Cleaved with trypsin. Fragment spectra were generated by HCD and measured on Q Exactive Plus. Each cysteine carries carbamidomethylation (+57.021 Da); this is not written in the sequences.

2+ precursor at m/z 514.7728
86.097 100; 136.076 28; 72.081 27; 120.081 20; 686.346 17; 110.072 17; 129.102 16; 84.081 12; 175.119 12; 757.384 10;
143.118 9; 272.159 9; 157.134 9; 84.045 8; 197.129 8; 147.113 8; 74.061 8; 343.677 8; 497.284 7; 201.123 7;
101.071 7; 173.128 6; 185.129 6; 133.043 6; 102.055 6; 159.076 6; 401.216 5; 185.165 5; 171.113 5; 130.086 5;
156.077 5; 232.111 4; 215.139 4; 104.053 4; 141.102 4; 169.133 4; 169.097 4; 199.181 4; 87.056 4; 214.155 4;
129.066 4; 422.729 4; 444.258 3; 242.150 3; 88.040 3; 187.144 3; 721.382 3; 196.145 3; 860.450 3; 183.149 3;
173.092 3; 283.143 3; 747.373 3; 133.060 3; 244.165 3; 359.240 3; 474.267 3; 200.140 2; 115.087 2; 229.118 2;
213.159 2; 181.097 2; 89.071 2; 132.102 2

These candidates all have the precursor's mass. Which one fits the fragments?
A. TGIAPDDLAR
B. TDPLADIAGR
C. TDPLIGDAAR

Candidate A. Ion types: b and y; matched: 8 for A, 1 for B and 1 for C.

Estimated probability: 99%
Identified fragments:
86.097,imm. L/I
686.346,y_6
175.119,y_1
757.384,y_7
272.159,b_3
74.061,a_1
343.677,y_6^2
159.076,b_2
242.150,internal GIA
88.040,imm. D
244.165,a_3
359.240,y_3
474.267,y_4